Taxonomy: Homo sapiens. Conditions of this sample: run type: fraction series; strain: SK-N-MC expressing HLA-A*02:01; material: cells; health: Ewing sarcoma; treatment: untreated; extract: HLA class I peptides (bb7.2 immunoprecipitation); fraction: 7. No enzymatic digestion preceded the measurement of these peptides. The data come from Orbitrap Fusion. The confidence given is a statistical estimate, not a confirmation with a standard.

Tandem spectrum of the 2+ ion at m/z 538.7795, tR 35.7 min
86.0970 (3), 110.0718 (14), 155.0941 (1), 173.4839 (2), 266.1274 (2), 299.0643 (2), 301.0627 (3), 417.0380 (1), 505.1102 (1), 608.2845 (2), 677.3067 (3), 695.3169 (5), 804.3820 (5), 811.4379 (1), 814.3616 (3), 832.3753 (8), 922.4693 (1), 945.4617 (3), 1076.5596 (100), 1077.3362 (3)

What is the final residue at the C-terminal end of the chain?
L/I (leucine or isoleucine).

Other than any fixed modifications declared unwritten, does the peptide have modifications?
No, none.

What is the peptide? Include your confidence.
HQNVESHLL
Chance of being right: 0.99

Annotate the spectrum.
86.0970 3 imm. L/I
110.0718 14 imm. H
155.0941 1 ?
173.4839 2 ?
266.1274 2 b2
299.0643 2 ?
301.0627 3 ?
417.0380 1 ?
505.1102 1 ?
608.2845 2 b5
677.3067 3 b6-H2O
695.3169 5 b6
804.3820 5 a7
811.4379 1 y7
814.3616 3 b7-H2O
832.3753 8 b7
922.4693 1 y8-NH3
945.4617 3 b8
1076.5596 100 p
1077.3362 3 ?

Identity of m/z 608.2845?
The ion b5 gives the peak at m/z 608.2845; it corresponds to the first 5 residues (HQNVE), charge 1+.

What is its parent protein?
Anaphase-promoting complex subunit 1 (ANAPC1, Q9H1A4), residues 716 to 724.

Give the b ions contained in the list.
b2, b5, b6, b7 and b8.

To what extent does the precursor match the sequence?
The calculated m/z is 538.7778, so the error is +3.1 ppm.